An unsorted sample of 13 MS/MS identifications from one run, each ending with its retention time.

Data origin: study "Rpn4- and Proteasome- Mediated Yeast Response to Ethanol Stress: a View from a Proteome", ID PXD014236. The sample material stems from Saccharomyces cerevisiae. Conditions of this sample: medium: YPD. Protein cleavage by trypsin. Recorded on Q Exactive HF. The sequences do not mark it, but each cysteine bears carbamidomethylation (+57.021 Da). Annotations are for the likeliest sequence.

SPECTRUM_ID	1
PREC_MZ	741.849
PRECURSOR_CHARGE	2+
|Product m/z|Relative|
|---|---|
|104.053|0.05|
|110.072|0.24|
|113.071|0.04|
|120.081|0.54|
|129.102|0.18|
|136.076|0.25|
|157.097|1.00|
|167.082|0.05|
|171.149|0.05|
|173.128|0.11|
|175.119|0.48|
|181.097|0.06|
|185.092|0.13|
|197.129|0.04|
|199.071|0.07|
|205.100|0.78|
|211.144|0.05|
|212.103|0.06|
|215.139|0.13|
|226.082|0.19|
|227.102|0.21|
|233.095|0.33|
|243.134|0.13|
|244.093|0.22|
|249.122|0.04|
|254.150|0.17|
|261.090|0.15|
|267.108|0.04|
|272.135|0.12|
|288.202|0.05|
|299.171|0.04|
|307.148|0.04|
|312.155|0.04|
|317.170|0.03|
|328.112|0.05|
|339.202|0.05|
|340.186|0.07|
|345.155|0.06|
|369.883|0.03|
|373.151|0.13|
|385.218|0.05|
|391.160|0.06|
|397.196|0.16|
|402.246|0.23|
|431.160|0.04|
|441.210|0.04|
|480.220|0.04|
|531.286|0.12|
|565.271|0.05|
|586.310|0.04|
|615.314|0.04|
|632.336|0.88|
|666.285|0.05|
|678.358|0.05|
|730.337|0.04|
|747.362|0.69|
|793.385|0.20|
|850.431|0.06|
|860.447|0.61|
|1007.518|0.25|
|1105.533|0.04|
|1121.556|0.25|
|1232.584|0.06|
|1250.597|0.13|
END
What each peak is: 632.34 is y5, 205.10 is a2, 747.36 is y6, 860.45 is y7, 120.08 is imm(F), 175.12 is y1, 233.10 is b2, 1121.56 is y9, 1007.52 is y8, 402.25 is y3, 244.09 is internal EN, 226.08 is internal EN-H2O, 261.09 is internal ME, 243.13 is internal EI, 215.14 is internal EI-CO, 1250.60 is y10, 373.15 is internal ENF-H2O, 272.14 is y2-NH3, 531.29 is y4, 391.16 is internal ENF, 1232.58 is y10-H2O, 104.05 is imm(M), 385.22 is y3-NH3, 730.34 is y6-NH3, 615.31 is y5-NH3
Peptide call: TMENFIDTEINR
P(correct): 0.99
Eluted at 70.0 min

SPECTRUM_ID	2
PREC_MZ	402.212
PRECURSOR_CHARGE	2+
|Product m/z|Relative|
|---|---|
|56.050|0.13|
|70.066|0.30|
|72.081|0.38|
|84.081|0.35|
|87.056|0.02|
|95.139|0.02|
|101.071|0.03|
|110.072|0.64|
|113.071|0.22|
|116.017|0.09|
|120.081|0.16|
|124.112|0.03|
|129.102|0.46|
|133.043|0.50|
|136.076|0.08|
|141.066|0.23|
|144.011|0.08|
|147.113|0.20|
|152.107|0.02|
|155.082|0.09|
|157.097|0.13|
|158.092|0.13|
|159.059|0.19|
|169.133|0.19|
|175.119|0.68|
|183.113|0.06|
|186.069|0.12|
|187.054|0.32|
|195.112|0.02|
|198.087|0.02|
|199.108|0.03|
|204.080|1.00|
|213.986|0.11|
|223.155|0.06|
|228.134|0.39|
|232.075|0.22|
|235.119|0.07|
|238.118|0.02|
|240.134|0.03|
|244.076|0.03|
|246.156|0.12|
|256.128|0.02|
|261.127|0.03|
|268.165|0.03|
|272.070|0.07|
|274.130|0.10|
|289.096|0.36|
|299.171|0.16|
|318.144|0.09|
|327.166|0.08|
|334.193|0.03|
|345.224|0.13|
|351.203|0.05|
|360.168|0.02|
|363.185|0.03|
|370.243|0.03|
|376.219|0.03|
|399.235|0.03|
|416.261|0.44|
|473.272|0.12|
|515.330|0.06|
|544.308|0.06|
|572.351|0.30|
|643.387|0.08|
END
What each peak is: 204.08 is a2, 175.12 is y1, 133.04 is a1, 129.10 is internal GV-CO, 416.26 is y4, 228.13 is internal AGV, 72.08 is imm(V), 289.10 is b3, 572.35 is y6, 232.08 is b2, 299.17 is internal AGVA, 158.09 is y1-NH3, 157.10 is internal GV, 345.22 is y3, 246.16 is y2, 643.39 is y7, 515.33 is y5, 399.24 is y4-NH3
Peptide call: CAGVAVAR
P(correct): 0.99
Eluted at 25.0 min

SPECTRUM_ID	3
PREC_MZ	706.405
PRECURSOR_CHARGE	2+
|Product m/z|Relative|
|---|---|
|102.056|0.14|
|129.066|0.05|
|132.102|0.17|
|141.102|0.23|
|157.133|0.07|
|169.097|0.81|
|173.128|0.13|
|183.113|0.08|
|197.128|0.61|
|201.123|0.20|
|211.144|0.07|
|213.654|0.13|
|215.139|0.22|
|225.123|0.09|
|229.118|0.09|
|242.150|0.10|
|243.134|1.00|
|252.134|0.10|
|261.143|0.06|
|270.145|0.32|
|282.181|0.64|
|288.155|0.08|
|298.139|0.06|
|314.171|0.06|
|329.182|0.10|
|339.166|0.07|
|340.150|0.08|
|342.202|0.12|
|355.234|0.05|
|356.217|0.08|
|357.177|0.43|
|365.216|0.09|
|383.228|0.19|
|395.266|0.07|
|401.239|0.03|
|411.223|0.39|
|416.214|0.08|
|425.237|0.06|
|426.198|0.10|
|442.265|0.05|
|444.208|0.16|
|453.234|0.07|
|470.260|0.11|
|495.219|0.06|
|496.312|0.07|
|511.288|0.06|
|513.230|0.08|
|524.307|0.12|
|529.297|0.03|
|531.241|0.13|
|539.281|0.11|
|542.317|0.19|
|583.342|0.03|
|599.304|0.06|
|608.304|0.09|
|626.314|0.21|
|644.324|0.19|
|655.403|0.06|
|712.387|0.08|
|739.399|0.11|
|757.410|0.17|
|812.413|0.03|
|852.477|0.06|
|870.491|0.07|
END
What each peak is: 243.13 is y2-H2O, 282.18 is internal LPA, 357.18 is internal IQD, 411.22 is internal PALE, 270.15 is b3-H2O, 626.31 is b6-H2O, 201.12 is b2, 644.32 is b6, 383.23 is b4-H2O, 542.32 is y5, 757.41 is b7, 132.10 is y1, 444.21 is internal SIQD, 102.06 is imm(E), 173.13 is a2, 342.20 is internal DIL, 524.31 is y5-H2O, 470.26 is internal IQDI, 739.40 is b7-H2O, 329.18 is internal SIQ, 356.22 is y3-H2O, 416.21 is internal SSIQ, 288.16 is b3, 183.11 is b2-H2O, 395.27 is internal ILPA, 870.49 is b8, 314.17 is internal ALE, 511.29 is b5-H2O, 261.14 is y2, 852.48 is b8-H2O, 655.40 is y6, 401.24 is b4, 529.30 is b5
Peptide call: ISSIQDILPALEI
P(correct): 0.99
Eluted at 122.6 min

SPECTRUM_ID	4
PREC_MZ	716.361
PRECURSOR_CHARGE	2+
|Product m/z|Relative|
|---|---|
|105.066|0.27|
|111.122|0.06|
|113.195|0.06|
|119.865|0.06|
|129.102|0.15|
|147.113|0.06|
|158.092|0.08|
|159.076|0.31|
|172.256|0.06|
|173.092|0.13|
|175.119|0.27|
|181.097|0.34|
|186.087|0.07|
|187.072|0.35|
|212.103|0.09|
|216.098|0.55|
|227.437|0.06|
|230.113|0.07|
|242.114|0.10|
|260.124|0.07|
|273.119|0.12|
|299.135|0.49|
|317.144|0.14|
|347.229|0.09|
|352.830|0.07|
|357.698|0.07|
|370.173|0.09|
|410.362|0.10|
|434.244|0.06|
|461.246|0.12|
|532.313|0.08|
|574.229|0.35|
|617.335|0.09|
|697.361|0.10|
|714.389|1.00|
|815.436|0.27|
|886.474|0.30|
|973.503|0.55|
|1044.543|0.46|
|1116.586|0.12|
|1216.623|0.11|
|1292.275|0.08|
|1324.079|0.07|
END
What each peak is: 714.39 is y7, 973.50 is y10, 216.10 is b2, 299.14 is b3-H2O, 1044.54 is y11, 159.08 is internal AS, 886.47 is y9, 175.12 is y1, 815.44 is y8, 317.14 is b3, 173.09 is internal TA, 461.25 is y4, 1216.62 is y13, 697.36 is y7-NH3, 242.11 is internal SAT-H2O, 617.34 is y6, 370.17 is b4-H2O, 212.10 is internal QT-H2O, 158.09 is y1-NH3, 260.12 is internal SAT, 357.70 is y7²⁺, 230.11 is internal QT
Peptide call: SQTAASATPGVAQSR
P(correct): 0.99
Eluted at 28.0 min

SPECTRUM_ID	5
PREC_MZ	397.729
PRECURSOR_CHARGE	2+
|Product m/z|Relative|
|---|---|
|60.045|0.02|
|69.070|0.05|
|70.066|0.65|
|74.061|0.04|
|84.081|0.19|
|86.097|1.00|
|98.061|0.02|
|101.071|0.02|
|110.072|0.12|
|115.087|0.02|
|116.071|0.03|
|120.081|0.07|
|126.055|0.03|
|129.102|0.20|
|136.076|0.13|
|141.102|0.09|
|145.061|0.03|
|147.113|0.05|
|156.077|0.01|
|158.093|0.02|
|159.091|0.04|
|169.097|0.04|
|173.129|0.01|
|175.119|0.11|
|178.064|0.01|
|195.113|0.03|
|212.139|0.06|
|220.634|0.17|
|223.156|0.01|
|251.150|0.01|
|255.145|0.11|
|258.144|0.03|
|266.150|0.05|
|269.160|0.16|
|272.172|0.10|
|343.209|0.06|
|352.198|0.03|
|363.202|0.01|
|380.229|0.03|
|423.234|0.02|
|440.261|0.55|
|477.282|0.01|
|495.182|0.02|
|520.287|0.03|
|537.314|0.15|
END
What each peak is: 86.10 is imm(L/I), 70.07 is imm(P), 440.26 is y4, 220.63 is y4²⁺, 269.16 is y5²⁺, 537.31 is y5, 255.15 is y2-NH3, 175.12 is y1, 272.17 is y2, 141.10 is internal PA-CO, 343.21 is y3, 266.15 is internal PPA, 169.10 is internal PA, 145.06 is b2, 195.11 is internal PP, 258.14 is b3, 520.29 is y5-NH3, 60.05 is a1, 158.09 is y1-NH3, 423.23 is y4-NH3, 363.20 is internal PPAP
Peptide call: SGIPPAPR
P(correct): 0.99
Eluted at 30.4 min

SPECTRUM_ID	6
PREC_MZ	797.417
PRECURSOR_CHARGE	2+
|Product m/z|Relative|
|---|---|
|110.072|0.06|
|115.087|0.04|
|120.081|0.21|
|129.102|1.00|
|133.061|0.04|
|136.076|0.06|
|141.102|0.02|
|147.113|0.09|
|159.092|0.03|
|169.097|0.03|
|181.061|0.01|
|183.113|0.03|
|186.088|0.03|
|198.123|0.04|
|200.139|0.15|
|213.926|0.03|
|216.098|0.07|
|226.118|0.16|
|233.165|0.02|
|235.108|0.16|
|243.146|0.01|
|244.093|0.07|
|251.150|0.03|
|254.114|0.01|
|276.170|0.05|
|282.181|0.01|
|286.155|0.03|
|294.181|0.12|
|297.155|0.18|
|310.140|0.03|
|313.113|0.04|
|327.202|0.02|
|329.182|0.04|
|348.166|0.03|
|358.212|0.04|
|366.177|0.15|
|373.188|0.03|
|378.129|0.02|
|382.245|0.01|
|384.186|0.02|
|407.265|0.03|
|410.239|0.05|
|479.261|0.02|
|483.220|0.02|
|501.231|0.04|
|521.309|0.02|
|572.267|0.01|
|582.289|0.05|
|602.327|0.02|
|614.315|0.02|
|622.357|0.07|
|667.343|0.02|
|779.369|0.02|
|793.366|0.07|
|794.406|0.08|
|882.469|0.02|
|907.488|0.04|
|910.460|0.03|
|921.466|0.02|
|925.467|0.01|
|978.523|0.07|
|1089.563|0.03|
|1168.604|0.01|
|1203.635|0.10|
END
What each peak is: 129.10 is y1-H2O, 120.08 is imm(F), 297.16 is internal PQA, 235.11 is a2, 294.18 is y2, 1203.64 is y11, 147.11 is y1, 794.41 is y7, 622.36 is y5, 978.52 is y9, 582.29 is internal PQALGD, 276.17 is y2-H2O, 410.24 is internal PQAL, 907.49 is y8, 329.18 is internal TNL, 407.27 is y3, 373.19 is b3-H2O, 1089.56 is y10-NH3, 521.31 is y4, 602.33 is y11²⁺
Peptide call: DFKPQALGDTNLFK
P(correct): 0.99
Eluted at 71.4 min

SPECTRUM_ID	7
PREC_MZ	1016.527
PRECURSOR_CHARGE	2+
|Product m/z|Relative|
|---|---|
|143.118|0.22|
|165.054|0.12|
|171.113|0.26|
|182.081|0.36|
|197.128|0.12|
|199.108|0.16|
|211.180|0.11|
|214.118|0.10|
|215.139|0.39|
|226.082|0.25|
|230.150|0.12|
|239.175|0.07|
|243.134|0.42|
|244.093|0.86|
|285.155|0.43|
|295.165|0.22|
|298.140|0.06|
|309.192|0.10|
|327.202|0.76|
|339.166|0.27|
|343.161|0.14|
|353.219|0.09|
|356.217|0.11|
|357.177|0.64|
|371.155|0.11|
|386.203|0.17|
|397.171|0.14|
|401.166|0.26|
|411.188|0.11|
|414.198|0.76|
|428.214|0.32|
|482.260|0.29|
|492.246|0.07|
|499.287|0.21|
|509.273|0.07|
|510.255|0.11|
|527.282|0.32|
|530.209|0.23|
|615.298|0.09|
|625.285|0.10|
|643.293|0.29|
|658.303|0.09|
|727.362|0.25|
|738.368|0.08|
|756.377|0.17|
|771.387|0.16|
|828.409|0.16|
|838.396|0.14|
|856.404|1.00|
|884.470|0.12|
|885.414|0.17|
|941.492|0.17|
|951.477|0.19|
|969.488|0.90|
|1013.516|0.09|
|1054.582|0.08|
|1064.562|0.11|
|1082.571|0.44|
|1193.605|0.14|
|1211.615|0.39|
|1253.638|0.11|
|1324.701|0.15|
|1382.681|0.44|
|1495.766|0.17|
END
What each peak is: 327.20 is internal PTK, 414.20 is b4, 357.18 is internal NEL, 1382.68 is b13, 285.16 is b3, 182.08 is y1, 527.28 is b5, 643.29 is internal PSTDEL, 339.17 is internal NEL-H2O, 171.11 is b2, 401.17 is internal PSTD, 530.21 is internal PSTDE, 295.17 is y2, 143.12 is a2, 499.29 is a5, 386.20 is a4, 1495.77 is b14, 343.16 is internal VNE, 397.17 is b4-NH3, 510.26 is b5-NH3, 1253.64 is b12, 356.22 is internal ELL, 309.19 is internal PTK-H2O, 509.27 is b5-H2O
Peptide call: AVNELPTKPSTDELLELY
P(correct): 0.99
Eluted at 89.7 min

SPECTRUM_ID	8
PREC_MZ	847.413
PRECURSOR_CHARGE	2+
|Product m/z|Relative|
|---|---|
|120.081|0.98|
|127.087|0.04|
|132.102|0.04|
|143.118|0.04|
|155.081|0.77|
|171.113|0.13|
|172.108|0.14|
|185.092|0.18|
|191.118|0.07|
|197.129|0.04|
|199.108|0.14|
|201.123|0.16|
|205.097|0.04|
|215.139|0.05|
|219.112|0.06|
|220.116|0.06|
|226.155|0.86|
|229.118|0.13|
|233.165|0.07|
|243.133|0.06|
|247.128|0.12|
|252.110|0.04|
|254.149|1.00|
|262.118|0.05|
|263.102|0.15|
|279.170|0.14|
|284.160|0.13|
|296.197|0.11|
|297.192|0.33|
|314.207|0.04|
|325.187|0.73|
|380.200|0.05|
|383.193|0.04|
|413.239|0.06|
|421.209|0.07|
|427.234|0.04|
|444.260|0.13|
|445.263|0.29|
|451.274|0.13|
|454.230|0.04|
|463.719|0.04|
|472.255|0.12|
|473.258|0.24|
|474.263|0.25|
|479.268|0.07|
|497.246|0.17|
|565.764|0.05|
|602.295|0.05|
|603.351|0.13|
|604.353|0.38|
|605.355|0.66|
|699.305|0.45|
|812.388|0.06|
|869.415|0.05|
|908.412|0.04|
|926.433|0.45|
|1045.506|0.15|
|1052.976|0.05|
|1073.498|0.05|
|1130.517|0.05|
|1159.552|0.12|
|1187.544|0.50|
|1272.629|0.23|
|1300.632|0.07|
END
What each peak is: 120.08 is imm(F), 1187.54 is b13, 699.31 is b7, 926.43 is b10, 1272.63 is a14, 497.25 is b5, 1045.51 is a11, 229.12 is y2-H2O, 247.13 is y2, 1159.55 is a13, 1300.63 is b14, 812.39 is b8, 262.12 is internal GGF, 1130.52 is b12, 1073.50 is b11, 869.42 is b9, 565.76 is b12²⁺, 463.72 is b10²⁺, 132.10 is y1
Peptide call: RPGADSDIGGFGGLFDL
P(correct): 0.99
Eluted at 104.6 min

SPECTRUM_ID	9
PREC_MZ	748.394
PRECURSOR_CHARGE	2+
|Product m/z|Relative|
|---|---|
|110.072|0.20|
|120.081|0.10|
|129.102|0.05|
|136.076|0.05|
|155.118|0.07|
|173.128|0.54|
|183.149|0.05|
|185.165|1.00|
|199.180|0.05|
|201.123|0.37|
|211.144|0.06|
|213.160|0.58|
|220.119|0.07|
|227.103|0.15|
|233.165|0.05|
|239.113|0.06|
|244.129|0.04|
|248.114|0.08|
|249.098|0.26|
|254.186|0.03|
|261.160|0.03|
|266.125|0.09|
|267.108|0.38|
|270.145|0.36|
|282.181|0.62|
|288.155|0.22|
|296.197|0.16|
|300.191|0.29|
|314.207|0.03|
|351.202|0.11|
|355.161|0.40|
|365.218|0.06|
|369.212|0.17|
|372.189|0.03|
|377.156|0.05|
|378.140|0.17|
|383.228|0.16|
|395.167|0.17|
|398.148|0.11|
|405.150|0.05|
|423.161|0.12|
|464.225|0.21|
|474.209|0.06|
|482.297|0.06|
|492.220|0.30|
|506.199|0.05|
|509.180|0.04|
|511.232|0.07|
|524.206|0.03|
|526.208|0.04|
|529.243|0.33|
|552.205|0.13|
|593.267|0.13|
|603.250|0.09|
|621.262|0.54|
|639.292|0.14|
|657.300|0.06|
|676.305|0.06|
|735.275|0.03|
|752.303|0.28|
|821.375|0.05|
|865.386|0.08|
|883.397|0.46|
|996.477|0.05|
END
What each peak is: 185.17 is a2, 282.18 is b3-H2O, 213.16 is b2, 621.26 is internal PEQHE, 883.40 is y7, 355.16 is internal PEQ, 270.15 is internal SIS-H2O, 529.24 is y4, 492.22 is internal PEQH, 300.19 is b3, 752.30 is internal PEQHEM, 288.16 is internal SIS, 110.07 is imm(H), 395.17 is internal EQH, 296.20 is internal ISI-H2O, 639.29 is y5-H2O, 398.15 is internal HEM, 865.39 is y7-H2O, 511.23 is y4-H2O, 657.30 is y5, 482.30 is b5-H2O, 377.16 is internal EQH-H2O, 996.48 is y8, 526.21 is internal QHEM, 314.21 is internal ISI, 524.21 is internal EQHE
Peptide call: IVSISIPEQHEML
P(correct): 0.99
Eluted at 77.3 min

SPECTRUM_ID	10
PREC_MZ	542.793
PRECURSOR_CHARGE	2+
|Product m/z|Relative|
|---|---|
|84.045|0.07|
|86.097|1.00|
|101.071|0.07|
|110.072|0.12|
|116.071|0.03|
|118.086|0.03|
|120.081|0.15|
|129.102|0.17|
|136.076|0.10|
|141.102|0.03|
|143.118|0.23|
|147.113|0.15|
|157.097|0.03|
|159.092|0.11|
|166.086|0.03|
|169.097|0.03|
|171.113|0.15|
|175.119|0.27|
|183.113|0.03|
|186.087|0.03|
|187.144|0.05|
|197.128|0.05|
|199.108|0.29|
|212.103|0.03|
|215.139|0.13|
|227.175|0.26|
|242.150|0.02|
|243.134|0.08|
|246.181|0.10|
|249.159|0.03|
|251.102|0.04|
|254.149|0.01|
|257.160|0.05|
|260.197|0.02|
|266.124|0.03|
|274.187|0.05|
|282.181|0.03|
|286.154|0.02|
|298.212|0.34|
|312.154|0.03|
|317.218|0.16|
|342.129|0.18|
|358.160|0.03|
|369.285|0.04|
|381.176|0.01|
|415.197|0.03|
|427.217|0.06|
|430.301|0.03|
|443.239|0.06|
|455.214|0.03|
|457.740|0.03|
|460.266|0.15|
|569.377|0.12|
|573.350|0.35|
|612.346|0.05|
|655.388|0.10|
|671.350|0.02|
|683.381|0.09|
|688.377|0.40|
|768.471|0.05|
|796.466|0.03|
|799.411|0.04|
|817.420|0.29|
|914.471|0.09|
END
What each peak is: 86.10 is imm(L/I), 688.38 is y5, 573.35 is y4, 817.42 is y6, 175.12 is y1, 143.12 is a2, 342.13 is internal PED, 460.27 is y3, 171.11 is b2, 159.09 is imm(W), 914.47 is y7, 84.05 is imm(E-H2O), 443.24 is y3-NH3, 257.16 is y2-NH3, 274.19 is y2, 799.41 is y6-H2O, 455.21 is internal PEDI, 457.74 is y7²⁺, 169.10 is internal AP, 141.10 is internal AP-CO, 415.20 is internal DIW, 358.16 is internal EDI, 286.15 is internal WV, 671.35 is y5-NH3
Peptide call: VAPEDIWVR
P(correct): 0.99
Eluted at 63.3 min

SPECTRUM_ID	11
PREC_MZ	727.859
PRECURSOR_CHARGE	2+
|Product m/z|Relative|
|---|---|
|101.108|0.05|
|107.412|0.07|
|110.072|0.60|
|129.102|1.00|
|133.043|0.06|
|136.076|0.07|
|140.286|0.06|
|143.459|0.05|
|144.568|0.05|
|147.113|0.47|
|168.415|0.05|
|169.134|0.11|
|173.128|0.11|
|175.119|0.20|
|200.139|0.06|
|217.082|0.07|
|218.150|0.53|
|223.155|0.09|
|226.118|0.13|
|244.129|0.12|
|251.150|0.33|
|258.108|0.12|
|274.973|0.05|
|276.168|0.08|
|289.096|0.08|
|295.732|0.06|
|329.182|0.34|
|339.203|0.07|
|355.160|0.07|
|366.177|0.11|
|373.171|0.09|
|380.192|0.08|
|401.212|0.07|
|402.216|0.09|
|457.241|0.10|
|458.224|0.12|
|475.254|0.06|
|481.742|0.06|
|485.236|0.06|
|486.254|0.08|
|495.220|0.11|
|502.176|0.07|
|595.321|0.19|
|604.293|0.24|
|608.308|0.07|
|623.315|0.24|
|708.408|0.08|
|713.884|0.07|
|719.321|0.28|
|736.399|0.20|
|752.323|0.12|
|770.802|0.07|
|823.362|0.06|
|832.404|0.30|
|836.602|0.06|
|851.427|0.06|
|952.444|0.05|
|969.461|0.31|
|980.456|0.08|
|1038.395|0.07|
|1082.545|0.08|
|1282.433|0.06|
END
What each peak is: 129.10 is y1-H2O, 110.07 is imm(H), 218.15 is y2, 147.11 is y1, 329.18 is y3-H2O, 251.15 is internal LH, 969.46 is y8, 832.40 is y7, 719.32 is y6, 623.32 is b5, 604.29 is y5, 736.40 is b6, 595.32 is a5, 226.12 is b2-H2O, 258.11 is internal EQ, 244.13 is b2, 458.22 is y4-NH3, 495.22 is internal DELH, 366.18 is internal HLD, 457.24 is y4-H2O, 373.17 is b3, 223.16 is internal LH-CO, 708.41 is a6, 380.19 is internal ELH, 1082.55 is y9, 486.25 is b4, 355.16 is b3-H2O, 502.18 is internal DEQE, 200.14 is y2-H2O, 485.24 is y8²⁺, 851.43 is b7, 475.25 is y4, 101.11 is a1, 952.44 is y8-NH3
Peptide call: KDELHLDEQEAK
P(correct): 0.99
Eluted at 28.4 min

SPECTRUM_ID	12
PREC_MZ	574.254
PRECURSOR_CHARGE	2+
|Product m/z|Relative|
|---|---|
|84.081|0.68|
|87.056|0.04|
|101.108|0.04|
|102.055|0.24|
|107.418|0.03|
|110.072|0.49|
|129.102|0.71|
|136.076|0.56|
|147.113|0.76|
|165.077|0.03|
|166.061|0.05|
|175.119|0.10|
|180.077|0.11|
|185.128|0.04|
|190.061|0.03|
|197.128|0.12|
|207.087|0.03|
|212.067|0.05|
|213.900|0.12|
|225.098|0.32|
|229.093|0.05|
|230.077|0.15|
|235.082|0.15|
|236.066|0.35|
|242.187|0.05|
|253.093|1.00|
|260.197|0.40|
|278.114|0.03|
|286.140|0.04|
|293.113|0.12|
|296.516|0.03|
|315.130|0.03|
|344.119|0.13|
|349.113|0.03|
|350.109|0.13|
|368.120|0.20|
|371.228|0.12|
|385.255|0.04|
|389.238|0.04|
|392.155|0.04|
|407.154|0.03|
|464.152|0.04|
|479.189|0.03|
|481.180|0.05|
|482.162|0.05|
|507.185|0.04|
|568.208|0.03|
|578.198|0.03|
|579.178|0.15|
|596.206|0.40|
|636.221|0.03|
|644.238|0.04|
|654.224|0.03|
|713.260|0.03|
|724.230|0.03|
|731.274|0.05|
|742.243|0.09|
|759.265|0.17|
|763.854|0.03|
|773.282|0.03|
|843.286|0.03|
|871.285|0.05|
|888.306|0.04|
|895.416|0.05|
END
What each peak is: 253.09 is b2, 147.11 is y1, 129.10 is y1-H2O, 84.08 is imm(K-NH3), 136.08 is imm(Y), 110.07 is imm(H), 260.20 is y2, 596.21 is b5, 225.10 is a2, 102.06 is imm(E), 368.12 is b3, 759.27 is b6, 579.18 is b5-NH3, 235.08 is b2-H2O, 230.08 is internal DN, 344.12 is internal DNN, 350.11 is b3-H2O, 293.11 is internal YE, 371.23 is y3-H2O, 742.24 is b6-NH3, 229.09 is internal NN, 482.16 is b4, 242.19 is y2-H2O, 895.42 is y7, 871.29 is b7-NH3, 731.27 is a6, 481.18 is internal HDNN, 507.19 is internal DNNY, 888.31 is b7, 101.11 is imm(K), 389.24 is y3, 392.16 is internal NNY, 87.06 is imm(N), 464.15 is b4-H2O, 278.11 is internal NY, 578.20 is b5-H2O, 407.15 is internal NYE, 568.21 is a5
Peptide call: DHDNNYELK
P(correct): 0.99
Eluted at 26.3 min

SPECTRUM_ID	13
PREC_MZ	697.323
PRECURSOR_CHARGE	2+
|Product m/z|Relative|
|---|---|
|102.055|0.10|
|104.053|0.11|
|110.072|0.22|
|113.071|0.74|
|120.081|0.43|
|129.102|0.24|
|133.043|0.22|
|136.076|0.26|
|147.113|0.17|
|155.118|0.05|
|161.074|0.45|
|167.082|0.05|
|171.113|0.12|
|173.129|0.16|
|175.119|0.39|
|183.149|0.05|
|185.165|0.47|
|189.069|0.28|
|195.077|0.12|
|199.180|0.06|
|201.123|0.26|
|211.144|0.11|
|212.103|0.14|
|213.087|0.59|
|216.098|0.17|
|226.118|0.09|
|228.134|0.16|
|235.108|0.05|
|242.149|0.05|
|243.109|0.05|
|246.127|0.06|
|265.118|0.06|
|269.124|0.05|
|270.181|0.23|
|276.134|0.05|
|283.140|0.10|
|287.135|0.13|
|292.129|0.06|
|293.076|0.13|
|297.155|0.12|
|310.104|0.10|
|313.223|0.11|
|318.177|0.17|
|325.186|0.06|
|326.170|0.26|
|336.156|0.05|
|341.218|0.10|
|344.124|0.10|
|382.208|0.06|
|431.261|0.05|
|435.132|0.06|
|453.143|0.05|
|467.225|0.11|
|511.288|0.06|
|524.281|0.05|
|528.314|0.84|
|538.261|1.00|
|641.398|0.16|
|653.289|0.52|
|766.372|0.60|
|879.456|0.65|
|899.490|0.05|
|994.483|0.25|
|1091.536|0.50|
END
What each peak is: 538.26 is y4, 879.46 is y7, 766.37 is y6, 653.29 is y5, 1091.54 is y9, 161.07 is a2, 175.12 is y1, 189.07 is b2, 136.08 is imm(Y), 326.17 is internal PDI, 994.48 is y8, 287.14 is y2-NH3, 104.05 is imm(M), 467.23 is y3, 102.06 is imm(E)
Peptide call: GMNPDILDAYER
P(correct): 0.99
Eluted at 70.5 min